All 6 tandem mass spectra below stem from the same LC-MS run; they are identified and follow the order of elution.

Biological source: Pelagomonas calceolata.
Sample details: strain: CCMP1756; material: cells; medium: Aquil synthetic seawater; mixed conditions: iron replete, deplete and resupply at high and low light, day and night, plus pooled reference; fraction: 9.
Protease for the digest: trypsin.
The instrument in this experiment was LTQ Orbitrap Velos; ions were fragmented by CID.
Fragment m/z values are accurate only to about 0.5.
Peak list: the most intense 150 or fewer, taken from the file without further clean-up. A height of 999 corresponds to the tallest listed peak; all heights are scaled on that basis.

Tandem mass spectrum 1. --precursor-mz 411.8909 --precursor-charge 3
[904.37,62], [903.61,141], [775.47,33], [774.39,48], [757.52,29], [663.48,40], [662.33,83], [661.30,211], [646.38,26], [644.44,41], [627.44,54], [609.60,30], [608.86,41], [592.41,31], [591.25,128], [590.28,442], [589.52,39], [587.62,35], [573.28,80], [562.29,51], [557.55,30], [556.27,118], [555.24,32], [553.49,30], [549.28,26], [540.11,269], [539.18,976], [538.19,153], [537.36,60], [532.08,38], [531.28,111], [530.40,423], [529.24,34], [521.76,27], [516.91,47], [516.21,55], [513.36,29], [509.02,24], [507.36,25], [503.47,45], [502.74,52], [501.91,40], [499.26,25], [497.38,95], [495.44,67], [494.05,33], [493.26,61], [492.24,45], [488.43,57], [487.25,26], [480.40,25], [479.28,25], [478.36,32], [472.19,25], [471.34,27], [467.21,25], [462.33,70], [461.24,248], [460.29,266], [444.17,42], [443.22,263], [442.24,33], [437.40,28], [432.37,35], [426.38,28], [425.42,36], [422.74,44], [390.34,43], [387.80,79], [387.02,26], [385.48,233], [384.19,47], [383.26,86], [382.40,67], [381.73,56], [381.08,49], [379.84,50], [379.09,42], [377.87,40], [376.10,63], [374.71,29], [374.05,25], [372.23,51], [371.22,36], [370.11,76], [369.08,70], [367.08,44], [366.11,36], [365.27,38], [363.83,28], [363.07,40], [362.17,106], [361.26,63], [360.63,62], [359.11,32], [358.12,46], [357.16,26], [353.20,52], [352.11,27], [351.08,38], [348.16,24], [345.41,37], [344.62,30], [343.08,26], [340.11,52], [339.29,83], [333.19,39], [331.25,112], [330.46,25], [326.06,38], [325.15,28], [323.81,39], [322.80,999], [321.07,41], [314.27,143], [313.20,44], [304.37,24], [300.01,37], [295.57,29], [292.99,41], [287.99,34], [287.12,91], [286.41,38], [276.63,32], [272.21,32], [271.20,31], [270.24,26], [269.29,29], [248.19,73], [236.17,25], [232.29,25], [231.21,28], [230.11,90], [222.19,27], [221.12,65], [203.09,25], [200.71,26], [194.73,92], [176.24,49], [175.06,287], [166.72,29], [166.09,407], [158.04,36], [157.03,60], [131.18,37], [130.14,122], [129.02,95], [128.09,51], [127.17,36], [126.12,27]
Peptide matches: {"[TMT6plex]-C[Carbamidomethyl]AEAIERR": 0.99}
Peaks accounted for:
- y1, 175.06
- y2, 331.25
- y2^2, 166.09
- y3, 460.29
- y4^2, 287.12
- y5, 644.44
- y5^2, 322.80
- b3, 590.28
- b4, 661.30
- b5, 774.39
- b7^2, 530.40
- y4-NH3, 556.27
- a1, 362.17
- b3 iso1, 591.25
- b4 iso1, 662.33

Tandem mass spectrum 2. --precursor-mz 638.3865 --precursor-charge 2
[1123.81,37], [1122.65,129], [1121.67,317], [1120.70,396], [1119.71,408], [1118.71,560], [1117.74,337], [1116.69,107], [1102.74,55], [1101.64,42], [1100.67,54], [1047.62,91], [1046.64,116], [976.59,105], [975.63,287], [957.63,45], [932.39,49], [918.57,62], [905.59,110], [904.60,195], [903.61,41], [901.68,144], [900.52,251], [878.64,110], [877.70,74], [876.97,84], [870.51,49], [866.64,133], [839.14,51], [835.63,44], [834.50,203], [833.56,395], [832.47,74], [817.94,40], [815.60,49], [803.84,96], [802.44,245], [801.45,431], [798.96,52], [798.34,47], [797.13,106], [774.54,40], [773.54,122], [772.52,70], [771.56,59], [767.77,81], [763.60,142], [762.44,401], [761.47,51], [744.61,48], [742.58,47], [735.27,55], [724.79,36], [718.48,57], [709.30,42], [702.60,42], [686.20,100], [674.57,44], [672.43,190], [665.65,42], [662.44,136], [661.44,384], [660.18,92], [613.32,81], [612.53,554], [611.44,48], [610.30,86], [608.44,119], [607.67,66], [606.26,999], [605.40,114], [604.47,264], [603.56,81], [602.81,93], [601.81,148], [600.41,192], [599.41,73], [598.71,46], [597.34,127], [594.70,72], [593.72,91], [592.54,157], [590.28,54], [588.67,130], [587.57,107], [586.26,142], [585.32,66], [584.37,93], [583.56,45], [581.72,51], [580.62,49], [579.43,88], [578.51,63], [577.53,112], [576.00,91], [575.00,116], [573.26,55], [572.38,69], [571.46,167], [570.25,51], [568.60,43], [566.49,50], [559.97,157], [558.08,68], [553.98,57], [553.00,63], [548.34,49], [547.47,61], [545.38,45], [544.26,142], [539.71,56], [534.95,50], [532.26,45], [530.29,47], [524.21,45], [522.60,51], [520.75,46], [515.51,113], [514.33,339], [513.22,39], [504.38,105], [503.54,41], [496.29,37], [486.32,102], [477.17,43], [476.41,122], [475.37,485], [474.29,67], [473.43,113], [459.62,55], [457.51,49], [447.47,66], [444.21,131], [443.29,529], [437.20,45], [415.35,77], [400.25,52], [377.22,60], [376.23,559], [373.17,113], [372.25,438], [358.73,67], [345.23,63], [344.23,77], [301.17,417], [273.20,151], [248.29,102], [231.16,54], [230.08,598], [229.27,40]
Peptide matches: {"[TMT6plex]-AAAATGEVK[TMT6plex]": 0.99}
Peaks accounted for:
- y1, 376.23
- y2, 475.37
- y3, 604.47
- y4, 661.44
- y5, 762.44
- y6, 833.56
- y7, 904.60
- y8, 975.63
- b1, 301.17
- b2, 372.25
- b3, 443.29
- b4, 514.33
- b6, 672.43
- b7, 801.45
- b8, 900.52
- y8-H2O, 957.63
- b4-H2O, 496.29
- b5-H2O, 597.34
- a1, 273.20
- a2, 344.23
- a3, 415.35
- b2 iso1, 373.17
- y1 iso1, 377.22
- b3 iso1, 444.21
- y2 iso1, 476.41
- b4 iso1, 515.51
- y3 iso1, 605.40
- y4 iso1, 662.44
- y5 iso1, 763.60
- b7 iso1, 802.44
- y6 iso1, 834.50
- b8 iso1, 901.68
- y7 iso1, 905.59
- y8 iso1, 976.59

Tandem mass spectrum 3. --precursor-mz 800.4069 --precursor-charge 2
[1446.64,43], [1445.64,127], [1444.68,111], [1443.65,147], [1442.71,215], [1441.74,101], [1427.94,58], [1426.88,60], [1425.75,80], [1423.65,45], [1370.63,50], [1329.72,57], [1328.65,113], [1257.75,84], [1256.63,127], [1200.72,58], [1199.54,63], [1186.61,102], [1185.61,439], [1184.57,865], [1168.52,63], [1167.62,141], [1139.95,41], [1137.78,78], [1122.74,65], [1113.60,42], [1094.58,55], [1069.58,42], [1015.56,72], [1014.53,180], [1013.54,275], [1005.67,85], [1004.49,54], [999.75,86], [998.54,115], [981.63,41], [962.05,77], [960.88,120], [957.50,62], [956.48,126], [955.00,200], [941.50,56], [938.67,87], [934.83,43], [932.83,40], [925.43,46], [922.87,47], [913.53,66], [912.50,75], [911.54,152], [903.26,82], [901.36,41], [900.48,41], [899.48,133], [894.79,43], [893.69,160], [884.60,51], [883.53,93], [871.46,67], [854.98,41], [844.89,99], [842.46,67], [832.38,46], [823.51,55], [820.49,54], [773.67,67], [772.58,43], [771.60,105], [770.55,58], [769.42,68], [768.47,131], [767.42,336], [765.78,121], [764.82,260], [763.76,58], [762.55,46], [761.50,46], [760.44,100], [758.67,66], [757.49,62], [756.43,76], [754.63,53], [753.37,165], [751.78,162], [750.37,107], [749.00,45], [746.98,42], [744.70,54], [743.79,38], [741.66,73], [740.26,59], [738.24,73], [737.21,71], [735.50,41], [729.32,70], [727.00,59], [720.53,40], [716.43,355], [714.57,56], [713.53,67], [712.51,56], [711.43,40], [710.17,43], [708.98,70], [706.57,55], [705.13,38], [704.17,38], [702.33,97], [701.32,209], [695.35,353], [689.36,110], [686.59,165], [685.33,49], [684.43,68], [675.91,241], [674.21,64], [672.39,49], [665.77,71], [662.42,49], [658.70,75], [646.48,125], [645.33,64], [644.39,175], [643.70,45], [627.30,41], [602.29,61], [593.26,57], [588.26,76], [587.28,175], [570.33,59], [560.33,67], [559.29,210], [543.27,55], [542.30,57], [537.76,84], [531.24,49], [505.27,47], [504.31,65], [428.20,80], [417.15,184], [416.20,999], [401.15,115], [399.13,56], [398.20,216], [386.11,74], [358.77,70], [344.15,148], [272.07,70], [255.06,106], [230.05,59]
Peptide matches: {"[TMT6plex]-NGWGGPLSADGSPR": 0.99}
Peaks accounted for:
- y2, 272.07
- y4, 416.20
- y5, 531.24
- y6, 602.29
- y7, 689.36
- y9, 899.48
- y10, 956.48
- y11, 1013.54
- y12, 1199.54
- y13, 1256.63
- b1, 344.15
- b2, 401.15
- b3, 587.28
- b4, 644.39
- b5, 701.32
- b7, 911.54
- b8, 998.54
- b9, 1069.58
- b10, 1184.57
- b12, 1328.65
- b13, 1425.75
- y4-H2O, 398.20
- b3-NH3, 570.33
- b4-NH3, 627.30
- b10-NH3, 1167.62
- a3, 559.29
- y4 iso1, 417.15
- b3 iso1, 588.26
- b4 iso1, 645.33
- b5 iso1, 702.33
- y9 iso1, 900.48
- b7 iso1, 912.50
- y10 iso1, 957.50
- y11 iso1, 1014.53
- b10-NH3 iso1, 1168.52
- b10 iso1, 1185.61
- y12 iso1, 1200.72
- y13 iso1, 1257.75
- b12 iso1, 1329.72
- b13 iso1, 1426.88

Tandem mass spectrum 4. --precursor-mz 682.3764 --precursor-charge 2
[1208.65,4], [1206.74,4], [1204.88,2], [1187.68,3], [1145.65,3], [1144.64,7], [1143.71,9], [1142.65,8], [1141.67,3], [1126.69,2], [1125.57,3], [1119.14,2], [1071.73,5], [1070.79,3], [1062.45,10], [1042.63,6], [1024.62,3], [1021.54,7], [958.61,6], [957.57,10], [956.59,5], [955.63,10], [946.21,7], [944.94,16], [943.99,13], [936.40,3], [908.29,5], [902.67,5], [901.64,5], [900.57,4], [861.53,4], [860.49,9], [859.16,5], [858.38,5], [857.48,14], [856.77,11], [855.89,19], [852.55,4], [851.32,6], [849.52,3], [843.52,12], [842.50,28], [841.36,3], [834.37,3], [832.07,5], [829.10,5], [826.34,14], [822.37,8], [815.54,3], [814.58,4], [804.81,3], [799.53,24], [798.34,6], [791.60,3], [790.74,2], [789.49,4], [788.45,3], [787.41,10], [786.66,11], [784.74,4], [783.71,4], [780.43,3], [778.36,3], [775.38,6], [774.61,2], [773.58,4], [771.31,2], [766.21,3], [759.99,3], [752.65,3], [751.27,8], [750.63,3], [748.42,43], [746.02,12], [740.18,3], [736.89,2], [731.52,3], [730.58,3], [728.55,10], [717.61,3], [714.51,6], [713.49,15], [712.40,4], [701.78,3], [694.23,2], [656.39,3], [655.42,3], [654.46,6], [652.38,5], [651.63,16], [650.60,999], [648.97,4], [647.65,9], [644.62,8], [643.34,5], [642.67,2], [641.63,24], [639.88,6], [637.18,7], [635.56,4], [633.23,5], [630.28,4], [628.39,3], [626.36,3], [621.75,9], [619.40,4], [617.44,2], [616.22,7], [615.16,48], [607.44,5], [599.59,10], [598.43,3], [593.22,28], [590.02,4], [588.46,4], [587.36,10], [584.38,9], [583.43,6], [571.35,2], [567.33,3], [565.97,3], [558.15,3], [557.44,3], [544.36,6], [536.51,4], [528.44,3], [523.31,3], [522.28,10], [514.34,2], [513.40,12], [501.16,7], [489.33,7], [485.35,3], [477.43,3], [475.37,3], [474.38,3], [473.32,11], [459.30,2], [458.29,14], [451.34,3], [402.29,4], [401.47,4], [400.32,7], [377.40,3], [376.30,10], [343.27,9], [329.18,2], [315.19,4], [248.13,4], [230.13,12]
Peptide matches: {"[TMT6plex]-LGLAEELSM[Oxidation]R": 0.90}
Peaks accounted for:
- b6, 842.50
- b6 iso1, 843.52

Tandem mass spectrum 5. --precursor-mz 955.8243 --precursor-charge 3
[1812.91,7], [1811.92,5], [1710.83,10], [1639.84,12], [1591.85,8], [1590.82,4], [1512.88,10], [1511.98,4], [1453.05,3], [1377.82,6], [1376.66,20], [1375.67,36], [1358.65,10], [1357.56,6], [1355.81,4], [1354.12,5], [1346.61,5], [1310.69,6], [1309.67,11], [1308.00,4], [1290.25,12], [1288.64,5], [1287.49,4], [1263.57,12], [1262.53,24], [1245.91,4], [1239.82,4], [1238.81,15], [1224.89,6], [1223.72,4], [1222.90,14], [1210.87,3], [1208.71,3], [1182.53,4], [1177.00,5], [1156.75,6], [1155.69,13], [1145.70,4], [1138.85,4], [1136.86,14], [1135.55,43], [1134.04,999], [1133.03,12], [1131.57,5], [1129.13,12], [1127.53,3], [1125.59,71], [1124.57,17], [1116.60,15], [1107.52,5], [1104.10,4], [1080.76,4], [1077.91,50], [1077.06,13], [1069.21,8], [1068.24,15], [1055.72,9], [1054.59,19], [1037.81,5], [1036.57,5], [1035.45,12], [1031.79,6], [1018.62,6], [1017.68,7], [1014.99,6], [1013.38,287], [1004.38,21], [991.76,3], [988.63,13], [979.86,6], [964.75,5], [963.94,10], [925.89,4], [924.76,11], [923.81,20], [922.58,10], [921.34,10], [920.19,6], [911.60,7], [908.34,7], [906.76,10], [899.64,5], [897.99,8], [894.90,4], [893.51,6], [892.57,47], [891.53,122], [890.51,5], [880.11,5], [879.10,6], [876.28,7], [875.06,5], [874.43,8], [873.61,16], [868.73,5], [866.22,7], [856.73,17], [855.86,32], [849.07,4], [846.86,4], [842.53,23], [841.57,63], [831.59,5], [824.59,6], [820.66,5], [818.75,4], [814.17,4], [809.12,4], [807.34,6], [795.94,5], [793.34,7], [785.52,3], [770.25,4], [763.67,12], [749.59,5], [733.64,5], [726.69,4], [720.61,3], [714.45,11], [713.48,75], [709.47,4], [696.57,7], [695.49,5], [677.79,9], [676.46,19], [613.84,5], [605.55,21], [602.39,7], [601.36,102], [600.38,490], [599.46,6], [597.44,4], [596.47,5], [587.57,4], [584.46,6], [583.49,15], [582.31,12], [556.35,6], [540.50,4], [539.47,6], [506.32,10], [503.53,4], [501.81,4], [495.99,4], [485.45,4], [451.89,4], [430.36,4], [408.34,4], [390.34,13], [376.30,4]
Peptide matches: {"[TMT6plex]-EFVASQPFSSSDQATNVQIPLTNR": 0.99}
Peaks accounted for:
- y5, 600.38
- y6, 713.48
- y7, 841.57
- b3, 605.55
- b6, 891.53
- b8, 1135.55
- b14^2, 855.86
- b17^2, 1013.38
- b19^2, 1134.04
- y5 iso1, 601.36
- y6 iso1, 714.45
- y7 iso1, 842.53
- b6 iso1, 892.57

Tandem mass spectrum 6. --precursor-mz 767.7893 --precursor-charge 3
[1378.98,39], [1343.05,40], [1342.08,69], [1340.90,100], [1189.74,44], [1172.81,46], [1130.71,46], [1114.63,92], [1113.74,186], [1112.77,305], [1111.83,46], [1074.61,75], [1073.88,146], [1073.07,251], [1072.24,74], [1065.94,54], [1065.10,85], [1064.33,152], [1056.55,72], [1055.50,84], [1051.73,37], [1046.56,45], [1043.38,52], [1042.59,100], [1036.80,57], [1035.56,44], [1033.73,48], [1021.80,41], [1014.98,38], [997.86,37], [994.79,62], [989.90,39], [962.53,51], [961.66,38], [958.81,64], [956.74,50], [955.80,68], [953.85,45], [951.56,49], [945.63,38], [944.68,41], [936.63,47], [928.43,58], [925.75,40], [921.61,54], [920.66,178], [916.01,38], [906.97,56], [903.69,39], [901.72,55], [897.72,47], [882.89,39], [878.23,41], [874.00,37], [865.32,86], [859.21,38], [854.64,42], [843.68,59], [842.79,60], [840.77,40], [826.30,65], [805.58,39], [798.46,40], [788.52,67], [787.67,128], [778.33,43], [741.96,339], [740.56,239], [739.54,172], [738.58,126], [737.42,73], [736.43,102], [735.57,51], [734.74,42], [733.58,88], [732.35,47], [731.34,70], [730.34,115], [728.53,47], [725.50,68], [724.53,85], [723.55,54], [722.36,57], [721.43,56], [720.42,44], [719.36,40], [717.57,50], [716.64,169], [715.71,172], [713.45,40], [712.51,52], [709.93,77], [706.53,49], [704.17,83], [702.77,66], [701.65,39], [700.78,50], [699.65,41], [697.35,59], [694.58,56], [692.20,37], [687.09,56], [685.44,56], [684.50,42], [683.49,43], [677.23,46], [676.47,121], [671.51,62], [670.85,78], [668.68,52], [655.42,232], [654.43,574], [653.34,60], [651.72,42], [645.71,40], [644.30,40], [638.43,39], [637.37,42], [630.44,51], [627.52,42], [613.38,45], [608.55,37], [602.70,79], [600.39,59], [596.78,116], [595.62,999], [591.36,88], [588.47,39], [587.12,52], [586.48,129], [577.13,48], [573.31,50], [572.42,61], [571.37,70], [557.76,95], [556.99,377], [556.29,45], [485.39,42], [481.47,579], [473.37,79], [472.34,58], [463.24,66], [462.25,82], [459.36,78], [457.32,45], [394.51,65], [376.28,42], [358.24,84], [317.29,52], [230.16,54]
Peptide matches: {"[TMT6plex]-SLK[TMT6plex]PLDLDTIRESLSR": 0.99}
Peaks accounted for:
- y4, 462.25
- y5, 591.36
- y8, 961.66
- y8^2, 481.47
- y10, 1189.74
- y10^2, 595.62
- b1, 317.29
- b3, 787.67
- b5, 997.86
- b6, 1112.77
- b6^2, 556.99
- b8, 1340.90
- b12^2, 920.66
- b15^2, 1064.33
- y3-NH3, 358.24
- y6-NH3, 730.34
- y10-H2O^2, 586.48
- y6-NH3 iso1, 731.34
- b3 iso1, 788.52
- b6 iso1, 1113.74
- b8 iso1, 1342.08